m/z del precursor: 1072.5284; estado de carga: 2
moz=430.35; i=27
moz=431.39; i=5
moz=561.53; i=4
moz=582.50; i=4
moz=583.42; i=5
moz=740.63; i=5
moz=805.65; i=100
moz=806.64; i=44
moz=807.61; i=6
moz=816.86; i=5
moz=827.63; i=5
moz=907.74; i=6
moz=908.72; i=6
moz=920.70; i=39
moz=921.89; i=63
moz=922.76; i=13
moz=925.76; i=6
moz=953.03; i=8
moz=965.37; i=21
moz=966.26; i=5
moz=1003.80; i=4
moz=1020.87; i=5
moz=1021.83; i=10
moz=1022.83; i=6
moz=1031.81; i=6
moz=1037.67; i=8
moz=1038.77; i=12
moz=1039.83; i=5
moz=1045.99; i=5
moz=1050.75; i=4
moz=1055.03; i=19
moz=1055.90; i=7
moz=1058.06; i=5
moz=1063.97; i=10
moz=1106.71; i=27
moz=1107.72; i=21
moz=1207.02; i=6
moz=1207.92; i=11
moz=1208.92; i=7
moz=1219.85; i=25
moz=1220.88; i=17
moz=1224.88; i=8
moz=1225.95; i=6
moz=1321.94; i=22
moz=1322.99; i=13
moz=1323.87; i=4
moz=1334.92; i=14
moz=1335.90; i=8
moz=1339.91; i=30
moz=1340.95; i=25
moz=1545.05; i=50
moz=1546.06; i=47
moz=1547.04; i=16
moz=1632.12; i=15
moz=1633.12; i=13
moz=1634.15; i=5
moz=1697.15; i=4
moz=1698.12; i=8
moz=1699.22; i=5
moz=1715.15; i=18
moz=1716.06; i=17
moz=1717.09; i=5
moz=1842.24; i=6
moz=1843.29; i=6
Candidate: QSSPLSPLDLWDPFMPASR
Probability correct: 99%
Could also be: none in contention
Precursor mass error: +0.7 ppm; Explained intensity: 85%; Bonds covered: 11 of 18; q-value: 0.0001; From protein: SHSP domain-containing protein (SELMODRAFT_172034, D8RJR5); Organism: Selaginella moellendorffii; Observed mass: 2143.042 Da; Stretches of unproven order: Q1-S2, P4-L5, P7-L8, P13-F14, P16-R19
Peak identities: 430.35 is y4; 431.39 is y4 isotope; 561.53 is y5; 582.50 is b6-H2O; 583.42 is b6-NH3; 805.65 is y7; 806.64 is y7 isotope; 816.86 is y14²⁺; 907.74 is b9-H2O; 920.70 is y8; 921.89 is y16²⁺; 925.76 is b9; 965.37 is y17²⁺; 1020.87 is b10-H2O; 1021.83 is b10-NH3; 1022.83 is b10-NH3 isotope; 1038.77 is b10; 1039.83 is b10 isotope; 1063.97 is parent-H2O²⁺; 1106.71 is y9; 1107.72 is y9 isotope; 1207.92 is b11-NH3; 1208.92 is b11-NH3 isotope; 1219.85 is y10; 1220.88 is y10 isotope; 1224.88 is b11; 1225.95 is b11 isotope; 1321.94 is b12-H2O; 1322.99 is b12-H2O isotope; 1334.92 is y11; 1335.90 is y11 isotope; 1339.91 is b12; 1340.95 is b12 isotope; 1545.05 is y13; 1546.06 is y13 isotope; 1632.12 is y14; 1633.12 is y14 isotope; 1697.15 is b15-H2O; 1698.12 is b15-NH3; 1699.22 is b15-NH3 isotope; 1715.15 is b15; 1716.06 is b15 isotope; 1842.24 is y16; 1843.29 is y16 isotope

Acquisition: In terms of species, the sample is from Selaginella moellendorffii. The sample: run type: fraction series; material: green tissue; extract: native protein extract, size exclusion chromatography; fraction: SEC fraction 20. Digestion: trypsin. MS/MS acquired on Orbitrap Fusion Lumos. The fragment scans are low resolution (about ±0.5 m/z).